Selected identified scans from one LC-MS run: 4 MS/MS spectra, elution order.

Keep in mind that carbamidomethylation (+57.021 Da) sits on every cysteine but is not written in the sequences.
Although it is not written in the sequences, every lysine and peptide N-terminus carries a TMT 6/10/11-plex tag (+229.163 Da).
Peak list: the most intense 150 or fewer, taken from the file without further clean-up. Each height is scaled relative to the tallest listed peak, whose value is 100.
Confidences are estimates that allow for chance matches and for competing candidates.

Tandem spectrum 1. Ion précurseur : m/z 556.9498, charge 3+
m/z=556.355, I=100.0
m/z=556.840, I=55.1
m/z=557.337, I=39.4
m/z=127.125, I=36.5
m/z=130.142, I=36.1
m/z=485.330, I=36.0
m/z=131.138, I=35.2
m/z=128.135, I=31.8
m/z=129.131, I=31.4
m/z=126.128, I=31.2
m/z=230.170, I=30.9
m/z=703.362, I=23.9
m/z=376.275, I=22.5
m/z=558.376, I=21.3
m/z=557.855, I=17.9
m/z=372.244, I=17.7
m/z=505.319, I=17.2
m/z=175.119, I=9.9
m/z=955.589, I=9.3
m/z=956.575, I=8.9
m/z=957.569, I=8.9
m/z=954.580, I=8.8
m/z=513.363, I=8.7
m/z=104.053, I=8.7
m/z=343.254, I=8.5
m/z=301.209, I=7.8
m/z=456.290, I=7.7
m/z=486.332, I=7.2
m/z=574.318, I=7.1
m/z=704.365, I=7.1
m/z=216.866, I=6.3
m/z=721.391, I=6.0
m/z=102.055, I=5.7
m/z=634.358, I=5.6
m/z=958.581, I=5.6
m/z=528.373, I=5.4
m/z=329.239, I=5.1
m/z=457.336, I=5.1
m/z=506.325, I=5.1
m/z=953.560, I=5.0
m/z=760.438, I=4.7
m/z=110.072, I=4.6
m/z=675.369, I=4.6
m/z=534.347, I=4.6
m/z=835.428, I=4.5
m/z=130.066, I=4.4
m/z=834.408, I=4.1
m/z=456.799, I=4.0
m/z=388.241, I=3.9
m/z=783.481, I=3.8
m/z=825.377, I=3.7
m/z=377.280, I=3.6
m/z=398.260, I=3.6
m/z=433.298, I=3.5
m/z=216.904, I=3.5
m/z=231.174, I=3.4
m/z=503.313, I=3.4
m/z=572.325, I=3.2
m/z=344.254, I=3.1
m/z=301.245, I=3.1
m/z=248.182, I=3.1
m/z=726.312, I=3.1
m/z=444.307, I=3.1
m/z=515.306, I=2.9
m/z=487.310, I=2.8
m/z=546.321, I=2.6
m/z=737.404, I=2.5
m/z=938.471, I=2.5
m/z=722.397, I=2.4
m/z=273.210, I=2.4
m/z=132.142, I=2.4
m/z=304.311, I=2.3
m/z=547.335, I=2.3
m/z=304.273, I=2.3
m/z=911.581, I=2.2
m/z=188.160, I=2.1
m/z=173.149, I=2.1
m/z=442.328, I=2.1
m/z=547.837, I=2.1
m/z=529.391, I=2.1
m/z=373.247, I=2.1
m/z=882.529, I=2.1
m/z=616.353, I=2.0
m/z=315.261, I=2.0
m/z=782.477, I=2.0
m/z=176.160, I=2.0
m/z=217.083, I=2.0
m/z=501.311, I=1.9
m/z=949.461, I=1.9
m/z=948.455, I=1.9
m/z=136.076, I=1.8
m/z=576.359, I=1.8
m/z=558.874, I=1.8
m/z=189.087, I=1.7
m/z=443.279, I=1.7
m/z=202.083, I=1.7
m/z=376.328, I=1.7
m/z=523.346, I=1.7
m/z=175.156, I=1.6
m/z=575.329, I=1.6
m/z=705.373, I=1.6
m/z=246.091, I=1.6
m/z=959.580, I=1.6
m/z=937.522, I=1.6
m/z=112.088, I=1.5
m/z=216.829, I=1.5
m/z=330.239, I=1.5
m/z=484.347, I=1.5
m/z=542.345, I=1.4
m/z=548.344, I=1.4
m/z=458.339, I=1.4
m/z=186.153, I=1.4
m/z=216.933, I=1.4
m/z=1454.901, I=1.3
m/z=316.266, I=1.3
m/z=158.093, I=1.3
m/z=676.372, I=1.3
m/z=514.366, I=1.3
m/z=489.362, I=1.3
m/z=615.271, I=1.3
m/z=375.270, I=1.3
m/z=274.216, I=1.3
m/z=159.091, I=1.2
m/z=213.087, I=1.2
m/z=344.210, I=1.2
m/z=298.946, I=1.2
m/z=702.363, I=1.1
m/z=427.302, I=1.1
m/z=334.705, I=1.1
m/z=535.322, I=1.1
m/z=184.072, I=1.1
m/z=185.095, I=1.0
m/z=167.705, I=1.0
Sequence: ASWEMNSEEK, probability 99%
Calculated mass: 1667.8231 Da; Intensity explained: 42%; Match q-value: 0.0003; Taxon: Rattus norvegicus; Precursor neutral mass: 1667.828 Da
Identified fragments: 102.055 -> E immonium, 104.053 -> M immonium, 126.128 -> reporter, 127.125 -> reporter, 128.135 -> reporter, 129.131 -> reporter, 130.142 -> reporter, 131.138 -> reporter, 132.142 -> reporter 13C, 159.091 -> W immonium, 230.170 -> intact tag, 231.174 -> intact tag 13C, 273.210 -> a(1), 301.209 -> b(1), 376.275 -> y(1), 377.280 -> y(1) 13C, 388.241 -> b(2), 487.310 -> y(2)-18, 505.319 -> y(2), 506.325 -> y(2) 13C, 546.321 -> a(3), 574.318 -> b(3), 616.353 -> y(3)-18, 634.358 -> y(3), 675.369 -> a(4), 676.372 -> a(4) 13C, 703.362 -> b(4), 704.365 -> b(4) 13C, 705.373 -> b(4) 13C2, 721.391 -> y(4), 722.397 -> y(4) 13C, 834.408 -> b(5), 835.428 -> y(5), 948.455 -> b(6), 949.461 -> y(6)-17

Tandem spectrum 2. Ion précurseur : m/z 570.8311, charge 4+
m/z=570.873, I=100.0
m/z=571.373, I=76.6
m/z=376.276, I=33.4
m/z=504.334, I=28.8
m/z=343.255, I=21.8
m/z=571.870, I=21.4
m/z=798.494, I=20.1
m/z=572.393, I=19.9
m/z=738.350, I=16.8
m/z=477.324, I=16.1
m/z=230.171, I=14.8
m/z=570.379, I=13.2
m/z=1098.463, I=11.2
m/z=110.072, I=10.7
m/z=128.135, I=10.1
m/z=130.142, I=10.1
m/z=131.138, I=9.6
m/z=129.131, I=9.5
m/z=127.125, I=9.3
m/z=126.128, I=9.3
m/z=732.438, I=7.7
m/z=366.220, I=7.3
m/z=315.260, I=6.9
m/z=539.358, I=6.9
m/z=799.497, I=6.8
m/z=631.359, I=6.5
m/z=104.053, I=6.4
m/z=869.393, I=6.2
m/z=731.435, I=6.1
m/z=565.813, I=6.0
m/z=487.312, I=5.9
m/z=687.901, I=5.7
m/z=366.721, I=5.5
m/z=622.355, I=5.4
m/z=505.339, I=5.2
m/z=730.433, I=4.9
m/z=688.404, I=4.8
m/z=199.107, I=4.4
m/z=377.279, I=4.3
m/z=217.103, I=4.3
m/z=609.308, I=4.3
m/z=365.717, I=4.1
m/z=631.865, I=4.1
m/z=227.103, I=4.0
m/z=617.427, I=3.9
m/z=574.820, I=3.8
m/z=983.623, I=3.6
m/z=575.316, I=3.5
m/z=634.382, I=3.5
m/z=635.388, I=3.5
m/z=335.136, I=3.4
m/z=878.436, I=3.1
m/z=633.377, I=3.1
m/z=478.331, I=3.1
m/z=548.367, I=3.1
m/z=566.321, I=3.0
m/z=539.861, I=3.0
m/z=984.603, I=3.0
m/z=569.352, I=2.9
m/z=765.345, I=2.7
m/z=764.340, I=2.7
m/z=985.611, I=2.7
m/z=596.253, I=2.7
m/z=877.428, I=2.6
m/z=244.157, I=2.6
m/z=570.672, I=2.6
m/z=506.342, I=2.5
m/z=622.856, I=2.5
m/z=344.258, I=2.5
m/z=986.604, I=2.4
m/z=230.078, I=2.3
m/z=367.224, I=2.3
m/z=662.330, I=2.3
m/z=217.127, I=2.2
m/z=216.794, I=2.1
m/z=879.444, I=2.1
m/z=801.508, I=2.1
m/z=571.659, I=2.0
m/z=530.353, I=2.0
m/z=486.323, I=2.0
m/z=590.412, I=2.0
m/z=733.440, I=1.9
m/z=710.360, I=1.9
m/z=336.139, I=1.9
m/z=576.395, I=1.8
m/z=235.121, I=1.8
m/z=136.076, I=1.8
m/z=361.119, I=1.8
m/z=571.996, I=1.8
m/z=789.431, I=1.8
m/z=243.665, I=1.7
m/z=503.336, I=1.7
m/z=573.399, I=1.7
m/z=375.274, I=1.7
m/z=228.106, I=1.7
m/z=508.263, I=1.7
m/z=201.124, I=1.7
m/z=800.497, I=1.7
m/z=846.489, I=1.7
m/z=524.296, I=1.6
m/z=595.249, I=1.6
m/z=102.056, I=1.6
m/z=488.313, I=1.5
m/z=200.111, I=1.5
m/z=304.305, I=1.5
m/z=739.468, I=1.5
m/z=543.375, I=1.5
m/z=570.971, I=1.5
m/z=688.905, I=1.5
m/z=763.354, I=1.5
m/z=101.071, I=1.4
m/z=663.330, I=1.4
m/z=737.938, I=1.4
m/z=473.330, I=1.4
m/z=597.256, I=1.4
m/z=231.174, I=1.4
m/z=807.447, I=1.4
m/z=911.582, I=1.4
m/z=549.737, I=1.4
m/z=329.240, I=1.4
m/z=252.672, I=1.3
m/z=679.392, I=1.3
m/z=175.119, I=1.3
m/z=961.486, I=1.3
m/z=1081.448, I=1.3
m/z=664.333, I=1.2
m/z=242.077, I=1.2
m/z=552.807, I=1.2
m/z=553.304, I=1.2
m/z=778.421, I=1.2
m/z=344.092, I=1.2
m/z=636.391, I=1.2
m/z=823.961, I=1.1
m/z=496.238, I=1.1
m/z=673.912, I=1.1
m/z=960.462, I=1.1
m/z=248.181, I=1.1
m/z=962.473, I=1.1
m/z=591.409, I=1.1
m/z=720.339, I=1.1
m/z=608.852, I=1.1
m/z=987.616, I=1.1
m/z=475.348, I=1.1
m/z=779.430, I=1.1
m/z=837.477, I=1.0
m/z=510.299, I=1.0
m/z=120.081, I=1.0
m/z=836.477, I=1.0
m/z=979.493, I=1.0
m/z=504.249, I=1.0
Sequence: VLEHTTHTLLVGDSATK, probability 99%
Calculated mass: 2279.2891 Da; Intensity explained: 25%; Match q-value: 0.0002; Taxon: Rattus norvegicus; Precursor neutral mass: 2279.295 Da
Identified fragments: 102.056 -> E immonium, 110.072 -> H immonium, 126.128 -> reporter, 127.125 -> reporter, 128.135 -> reporter, 129.131 -> reporter, 130.142 -> reporter, 131.138 -> reporter, 230.171 -> intact tag, 231.174 -> intact tag 13C, 329.240 -> b(1), 376.276 -> y(1), 377.279 -> y(1) 13C, 477.324 -> y(2), 478.331 -> y(2) 13C, 510.299 -> y(8)^2, 524.296 -> b(7)^2, 530.353 -> y(3)-18, 543.375 -> a(3), 548.367 -> y(3), 565.813 -> b(8)-18^2, 574.820 -> b(8)^2, 608.852 -> y(10)-17^2, 622.355 -> b(9)-18^2, 622.856 -> b(9)-18^2 13C, 631.359 -> b(9)^2, 631.865 -> b(9)^2 13C, 687.901 -> b(10)^2, 688.404 -> b(10)^2 13C, 688.905 -> b(10)^2 13C2, 778.421 -> y(13)-17^2, 789.431 -> y(6)-18, 807.447 -> y(6)

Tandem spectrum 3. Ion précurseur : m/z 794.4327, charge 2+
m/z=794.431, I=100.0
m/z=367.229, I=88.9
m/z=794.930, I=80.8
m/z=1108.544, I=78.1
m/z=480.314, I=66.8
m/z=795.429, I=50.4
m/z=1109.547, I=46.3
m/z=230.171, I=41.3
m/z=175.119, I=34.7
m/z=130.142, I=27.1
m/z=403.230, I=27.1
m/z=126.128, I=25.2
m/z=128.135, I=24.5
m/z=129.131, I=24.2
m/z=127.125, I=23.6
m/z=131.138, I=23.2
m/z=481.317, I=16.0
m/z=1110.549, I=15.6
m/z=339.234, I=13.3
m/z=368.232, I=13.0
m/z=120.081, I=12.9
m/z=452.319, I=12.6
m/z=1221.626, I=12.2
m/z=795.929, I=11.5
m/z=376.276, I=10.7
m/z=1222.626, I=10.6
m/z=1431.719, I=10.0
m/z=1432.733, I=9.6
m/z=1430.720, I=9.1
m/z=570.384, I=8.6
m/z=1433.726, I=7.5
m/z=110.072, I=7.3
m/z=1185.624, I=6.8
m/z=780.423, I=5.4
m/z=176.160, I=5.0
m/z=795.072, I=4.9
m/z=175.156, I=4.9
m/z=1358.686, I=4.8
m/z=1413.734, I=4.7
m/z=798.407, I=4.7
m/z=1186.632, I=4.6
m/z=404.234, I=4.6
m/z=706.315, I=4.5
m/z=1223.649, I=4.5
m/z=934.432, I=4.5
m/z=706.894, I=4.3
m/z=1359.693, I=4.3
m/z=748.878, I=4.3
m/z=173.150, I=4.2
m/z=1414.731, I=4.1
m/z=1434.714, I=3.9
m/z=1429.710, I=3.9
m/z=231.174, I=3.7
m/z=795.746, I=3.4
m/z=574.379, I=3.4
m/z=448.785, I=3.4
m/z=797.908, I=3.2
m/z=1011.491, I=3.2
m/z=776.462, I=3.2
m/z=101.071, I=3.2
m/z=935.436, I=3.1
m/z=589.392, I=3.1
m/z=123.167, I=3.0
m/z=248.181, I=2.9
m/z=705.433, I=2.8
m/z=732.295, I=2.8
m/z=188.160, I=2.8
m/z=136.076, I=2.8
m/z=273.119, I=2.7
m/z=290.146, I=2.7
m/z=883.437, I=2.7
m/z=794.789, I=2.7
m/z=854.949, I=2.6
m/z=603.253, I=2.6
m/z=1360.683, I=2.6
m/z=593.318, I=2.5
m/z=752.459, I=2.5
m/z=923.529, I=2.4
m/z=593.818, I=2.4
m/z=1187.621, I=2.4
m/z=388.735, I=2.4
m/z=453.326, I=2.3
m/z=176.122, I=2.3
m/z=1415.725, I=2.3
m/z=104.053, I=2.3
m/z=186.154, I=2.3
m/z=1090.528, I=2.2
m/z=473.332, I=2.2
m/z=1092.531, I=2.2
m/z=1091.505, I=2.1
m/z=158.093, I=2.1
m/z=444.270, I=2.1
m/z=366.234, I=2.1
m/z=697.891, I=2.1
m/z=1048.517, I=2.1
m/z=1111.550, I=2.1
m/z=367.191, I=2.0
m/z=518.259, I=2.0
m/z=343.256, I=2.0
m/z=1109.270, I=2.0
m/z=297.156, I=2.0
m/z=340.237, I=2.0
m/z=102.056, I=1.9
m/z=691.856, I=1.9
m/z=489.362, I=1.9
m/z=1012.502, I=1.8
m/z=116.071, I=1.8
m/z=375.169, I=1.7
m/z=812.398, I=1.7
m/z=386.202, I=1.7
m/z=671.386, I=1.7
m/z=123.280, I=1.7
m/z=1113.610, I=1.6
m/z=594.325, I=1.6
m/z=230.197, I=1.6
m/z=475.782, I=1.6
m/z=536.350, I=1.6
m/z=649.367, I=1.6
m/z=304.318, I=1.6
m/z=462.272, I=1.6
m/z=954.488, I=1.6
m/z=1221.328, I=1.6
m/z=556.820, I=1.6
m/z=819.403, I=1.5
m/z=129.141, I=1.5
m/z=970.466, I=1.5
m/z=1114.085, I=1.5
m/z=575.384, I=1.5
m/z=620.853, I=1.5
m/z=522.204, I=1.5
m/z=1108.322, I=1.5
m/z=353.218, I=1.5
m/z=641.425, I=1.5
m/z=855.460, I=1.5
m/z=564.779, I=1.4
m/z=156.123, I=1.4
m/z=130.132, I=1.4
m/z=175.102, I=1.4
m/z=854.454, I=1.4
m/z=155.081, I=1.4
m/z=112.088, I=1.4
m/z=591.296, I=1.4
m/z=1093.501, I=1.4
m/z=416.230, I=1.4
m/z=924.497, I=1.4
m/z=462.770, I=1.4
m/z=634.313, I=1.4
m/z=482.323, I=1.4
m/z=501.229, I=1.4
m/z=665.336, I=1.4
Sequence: HIPGAAFFDIDR, probability 99%
Calculated mass: 1586.8408 Da; Intensity explained: 79%; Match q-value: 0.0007; Taxon: Rattus norvegicus; Precursor neutral mass: 1586.851 Da
Identified fragments: 110.072 -> H immonium, 112.088 -> R-17 immonium, 120.081 -> F immonium, 126.128 -> reporter, 127.125 -> reporter, 128.135 -> reporter, 129.131 -> reporter, 129.141 -> reporter, 130.132 -> reporter, 130.142 -> reporter, 131.138 -> reporter, 155.081 -> int. PG, 158.093 -> y(1)-17, 175.119 -> y(1), 176.122 -> y(1) 13C, 230.171 -> intact tag, 231.174 -> intact tag 13C, 273.119 -> y(2)-17, 290.146 -> y(2), 297.156 -> int. PGAA, 339.234 -> a(1), 340.237 -> a(1) 13C, 367.229 -> b(1), 368.232 -> b(1) 13C, 386.202 -> y(3)-17, 388.735 -> b(6)^2, 403.230 -> y(3), 404.234 -> y(3) 13C, 452.319 -> a(2), 453.326 -> a(2) 13C, 462.272 -> b(7)^2, 462.770 -> b(7)^2 13C, 480.314 -> b(2), 481.317 -> b(2) 13C, 482.323 -> b(2) 13C2, 501.229 -> y(4)-17, 518.259 -> y(4), 591.296 -> int. PGAAFF, 593.318 -> b(9)^2, 593.818 -> b(9)^2 13C, 594.325 -> b(9)^2 13C2, 776.462 -> b(6), 794.431 -> parent^2, 794.930 -> parent^2 13C, 795.429 -> parent^2 13C2, 795.929 -> parent^2 13C3, 812.398 -> y(6), 883.437 -> y(7), 923.529 -> b(7), 1011.491 -> y(9), 1012.502 -> y(9) 13C, 1090.528 -> y(10)-18, 1108.544 -> y(10), 1109.547 -> y(10) 13C, 1110.549 -> y(10) 13C2, 1111.550 -> y(10) 13C3, 1185.624 -> b(9), 1186.632 -> b(9) 13C, 1221.626 -> y(11), 1222.626 -> y(11) 13C, 1413.734 -> b(11), 1414.731 -> b(11) 13C, 1415.725 -> b(11) 13C2

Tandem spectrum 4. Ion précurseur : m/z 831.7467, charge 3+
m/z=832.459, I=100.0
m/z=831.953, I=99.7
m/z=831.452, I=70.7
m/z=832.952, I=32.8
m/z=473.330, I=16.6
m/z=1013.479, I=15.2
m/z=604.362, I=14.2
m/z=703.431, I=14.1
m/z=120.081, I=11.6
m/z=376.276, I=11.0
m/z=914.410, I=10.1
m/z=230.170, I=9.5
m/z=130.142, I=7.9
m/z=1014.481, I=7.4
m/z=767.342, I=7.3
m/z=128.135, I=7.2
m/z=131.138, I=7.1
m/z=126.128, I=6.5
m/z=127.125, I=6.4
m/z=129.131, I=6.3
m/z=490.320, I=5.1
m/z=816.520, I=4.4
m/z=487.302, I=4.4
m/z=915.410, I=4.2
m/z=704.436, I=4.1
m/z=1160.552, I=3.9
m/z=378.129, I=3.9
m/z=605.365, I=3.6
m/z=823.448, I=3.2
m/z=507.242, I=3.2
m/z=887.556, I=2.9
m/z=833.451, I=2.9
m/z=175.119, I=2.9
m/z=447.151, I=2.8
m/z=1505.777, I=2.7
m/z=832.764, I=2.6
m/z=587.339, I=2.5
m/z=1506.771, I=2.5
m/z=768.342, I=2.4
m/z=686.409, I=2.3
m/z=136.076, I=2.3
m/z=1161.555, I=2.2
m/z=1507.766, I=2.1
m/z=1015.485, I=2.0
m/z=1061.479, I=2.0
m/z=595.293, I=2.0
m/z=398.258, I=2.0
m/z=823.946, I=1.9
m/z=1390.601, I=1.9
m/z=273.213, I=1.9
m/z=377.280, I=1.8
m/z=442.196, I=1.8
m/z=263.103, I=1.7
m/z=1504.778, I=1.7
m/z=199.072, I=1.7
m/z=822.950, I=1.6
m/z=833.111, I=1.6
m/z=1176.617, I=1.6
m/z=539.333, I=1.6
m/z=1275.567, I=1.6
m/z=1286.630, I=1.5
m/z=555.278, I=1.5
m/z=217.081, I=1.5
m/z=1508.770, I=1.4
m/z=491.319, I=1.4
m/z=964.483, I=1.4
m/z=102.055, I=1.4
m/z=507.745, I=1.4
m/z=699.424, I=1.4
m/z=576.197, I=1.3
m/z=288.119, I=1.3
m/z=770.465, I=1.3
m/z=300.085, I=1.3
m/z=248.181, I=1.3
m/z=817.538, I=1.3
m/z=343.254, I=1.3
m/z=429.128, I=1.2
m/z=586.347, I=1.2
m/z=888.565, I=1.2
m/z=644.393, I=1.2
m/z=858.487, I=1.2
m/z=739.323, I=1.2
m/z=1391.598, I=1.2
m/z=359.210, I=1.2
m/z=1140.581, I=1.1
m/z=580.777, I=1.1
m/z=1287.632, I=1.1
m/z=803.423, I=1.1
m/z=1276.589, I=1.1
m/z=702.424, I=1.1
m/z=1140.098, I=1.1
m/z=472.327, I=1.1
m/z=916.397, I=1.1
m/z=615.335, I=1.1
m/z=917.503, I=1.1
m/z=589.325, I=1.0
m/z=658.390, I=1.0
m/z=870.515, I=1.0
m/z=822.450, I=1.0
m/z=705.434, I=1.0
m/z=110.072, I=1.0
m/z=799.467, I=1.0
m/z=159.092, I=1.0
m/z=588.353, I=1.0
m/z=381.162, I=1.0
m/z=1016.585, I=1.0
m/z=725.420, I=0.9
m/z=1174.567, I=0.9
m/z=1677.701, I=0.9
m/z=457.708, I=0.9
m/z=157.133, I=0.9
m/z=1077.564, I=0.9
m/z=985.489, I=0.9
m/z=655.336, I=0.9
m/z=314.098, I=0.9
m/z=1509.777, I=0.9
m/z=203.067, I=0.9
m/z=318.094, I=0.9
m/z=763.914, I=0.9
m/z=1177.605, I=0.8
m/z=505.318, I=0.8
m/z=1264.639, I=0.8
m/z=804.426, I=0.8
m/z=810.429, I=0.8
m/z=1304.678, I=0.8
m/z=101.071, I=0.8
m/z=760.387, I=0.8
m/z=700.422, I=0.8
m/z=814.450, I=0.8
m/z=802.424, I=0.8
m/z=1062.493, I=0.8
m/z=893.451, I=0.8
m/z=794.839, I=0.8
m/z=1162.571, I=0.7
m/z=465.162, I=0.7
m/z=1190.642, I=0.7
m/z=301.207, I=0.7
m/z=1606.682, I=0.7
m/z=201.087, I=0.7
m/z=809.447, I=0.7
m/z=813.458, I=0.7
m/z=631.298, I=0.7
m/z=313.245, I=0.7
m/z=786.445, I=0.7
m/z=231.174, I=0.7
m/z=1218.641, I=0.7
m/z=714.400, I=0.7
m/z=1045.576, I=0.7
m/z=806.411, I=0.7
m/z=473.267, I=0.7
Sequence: SYDGDFVFDDSEAIVNNK, probability 99%
Calculated mass: 2492.2113 Da; Intensity explained: 33%; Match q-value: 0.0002; Precursor neutral mass: 2492.218 Da
Identified fragments: 102.055 -> E immonium, 120.081 -> F immonium, 126.128 -> reporter, 127.125 -> reporter, 128.135 -> reporter, 129.131 -> reporter, 130.142 -> reporter, 131.138 -> reporter, 136.076 -> Y immonium, 199.072 -> int. SE-18, 201.087 -> int. EA, 203.067 -> int. DS, 217.081 -> int. SE, 230.170 -> intact tag, 231.174 -> intact tag 13C, 263.103 -> int. DF, 288.119 -> int. SEA, 300.085 -> int. DDS-18, 318.094 -> int. DDS, 376.276 -> y(1), 377.280 -> y(1) 13C, 378.129 -> int. FDD, 465.162 -> int. FDDS, 490.320 -> y(2), 491.319 -> y(2) 13C, 587.339 -> y(3)-17, 595.293 -> b(3), 604.362 -> y(3), 605.365 -> y(3) 13C, 686.409 -> y(4)-17, 703.431 -> y(4), 704.436 -> y(4) 13C, 705.434 -> y(4) 13C2, 767.342 -> b(5), 768.342 -> b(5) 13C, 816.520 -> y(5), 887.556 -> y(6), 888.565 -> y(6) 13C, 914.410 -> b(6), 915.410 -> b(6) 13C, 985.489 -> a(7), 1013.479 -> b(7), 1014.481 -> b(7) 13C, 1015.485 -> b(7) 13C2, 1016.585 -> y(7), 1160.552 -> b(8), 1161.555 -> b(8) 13C, 1275.567 -> b(9), 1390.601 -> b(10), 1391.598 -> b(10) 13C, 1606.682 -> b(12), 1677.701 -> b(13)
Another precursor seems to contribute: ENLLASFGDNVVR, charge 2, m/z 831.96; its peaks: 175.119 -> y(1), 487.302 -> y(4), 699.424 -> b(4), 770.465 -> b(5), 806.411 -> y(7), 893.451 -> y(8), 964.483 -> y(9), 1077.564 -> y(10), 1176.617 -> b(9)

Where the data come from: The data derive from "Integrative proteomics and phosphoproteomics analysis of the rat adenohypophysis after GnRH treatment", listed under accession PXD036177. Source species: Rattus norvegicus. Conditions of this sample: material: adenohypophysis; multiplexed conditions: negative control and GnRH (gonadorelin) treated. enzyme=trypsin. Which instrument and fragmentation? Q Exactive HF and HCD.